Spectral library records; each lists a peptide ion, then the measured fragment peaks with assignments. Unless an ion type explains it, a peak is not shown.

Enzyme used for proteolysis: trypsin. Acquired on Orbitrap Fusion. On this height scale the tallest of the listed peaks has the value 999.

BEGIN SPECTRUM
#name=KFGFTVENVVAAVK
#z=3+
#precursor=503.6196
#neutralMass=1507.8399
# mass	INTENSITY	Annotation
129.102	287	y1-18
147.112	224	y1
242.149	185	internal-VAA
246.180	151	y2
317.218	182	y3
341.219	101	internal-VVAA
388.255	691	y4
480.260	137	b4
487.323	999	y5
563.297	455	b5-18
581.307	477	b5
586.394	210	y6
662.366	137	b6-18
680.377	452	b6
700.436	501	y7
809.416	229	b7
811.462	98	y8-18
812.452	181	y8-17
829.474	292	y8
923.462	420	b8
1022.529	140	b9
END SPECTRUM
Reliability: near certain, 99%